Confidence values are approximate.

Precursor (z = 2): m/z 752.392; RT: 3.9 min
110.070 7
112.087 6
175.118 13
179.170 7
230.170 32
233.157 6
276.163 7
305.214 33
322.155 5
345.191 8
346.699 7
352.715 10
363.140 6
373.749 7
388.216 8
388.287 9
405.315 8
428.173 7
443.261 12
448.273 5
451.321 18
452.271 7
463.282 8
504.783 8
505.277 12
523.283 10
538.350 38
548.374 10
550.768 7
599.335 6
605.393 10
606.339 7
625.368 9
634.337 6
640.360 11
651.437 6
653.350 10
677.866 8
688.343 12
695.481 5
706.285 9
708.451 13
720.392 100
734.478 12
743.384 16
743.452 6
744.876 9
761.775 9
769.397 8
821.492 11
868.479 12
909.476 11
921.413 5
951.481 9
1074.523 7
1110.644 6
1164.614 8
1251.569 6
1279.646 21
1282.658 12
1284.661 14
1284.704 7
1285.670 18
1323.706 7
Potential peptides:
#1 [+304.2071]-SATQM[+15.9949]FELTR	0.90
Modifications: a TMTpro tag on the N-terminus and oxidation on M5
Matched intensity: 24%
Bonds covered: 3 of 9
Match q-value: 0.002
Protein: Disheveled-associated activator of morphogenesis 1 (DAAM1, Q9Y4D1)
Precursor neutral mass: 1502.769 Da
Residues whose order the peaks leave open: S1-A2, T3-L8
Fragment matches: 175.118: y1, 276.163: y2, 463.282: b2, 720.392: parent-CH4SO++, 743.384: parent-H2O++, 112.087: imm R-NH3, 305.214: whole tag

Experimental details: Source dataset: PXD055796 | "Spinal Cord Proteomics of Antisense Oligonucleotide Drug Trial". The sample derives from Homo sapiens. Digestion of the proteins employed trypsin. Acquired on Orbitrap Astral with HCD.